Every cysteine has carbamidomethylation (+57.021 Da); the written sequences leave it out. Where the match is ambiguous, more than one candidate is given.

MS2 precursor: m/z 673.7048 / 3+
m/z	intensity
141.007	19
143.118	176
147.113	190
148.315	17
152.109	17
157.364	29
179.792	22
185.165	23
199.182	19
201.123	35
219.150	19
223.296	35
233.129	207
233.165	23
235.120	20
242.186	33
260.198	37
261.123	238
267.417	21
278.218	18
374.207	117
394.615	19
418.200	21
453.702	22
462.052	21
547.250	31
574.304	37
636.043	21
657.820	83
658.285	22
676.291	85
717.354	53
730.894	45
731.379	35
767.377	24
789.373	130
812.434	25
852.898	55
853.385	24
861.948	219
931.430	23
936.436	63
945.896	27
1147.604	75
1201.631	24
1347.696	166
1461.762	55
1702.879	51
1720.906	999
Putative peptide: GIKPYLAENQDRLNFIK, 90%
Modified residues: none
Formula: C92H147N25O26
Calculated mass: 2018.0949 Da
Precursor mass error: -1.2 ppm
Bonds covered: 7 of 16
Observed mass: 2018.093 Da
Assignments:
147.11 → y1+
260.20 → y2+
1147.60 → y9+
574.30 → y9++
1347.70 → y11+
730.89 → y12++
812.43 → y13++
1720.91 → y14+
242.19 → y2-H2O+
1702.88 → y14-H2O+
143.12 → a2+
233.13 → PY-CO internal
261.12 → PY internal
374.21 → PYL internal

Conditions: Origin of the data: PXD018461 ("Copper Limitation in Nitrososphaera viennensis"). Biological source: Nitrososphaera viennensis EN76. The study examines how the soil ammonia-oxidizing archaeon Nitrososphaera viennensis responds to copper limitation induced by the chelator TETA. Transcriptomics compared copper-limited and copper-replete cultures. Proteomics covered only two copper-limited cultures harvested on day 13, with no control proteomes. Proteolytic enzyme: trypsin. Instrument = Q Exactive Plus. Multiply charged fragments may be listed at their singly charged m/z, since the data were charge-deconvoluted.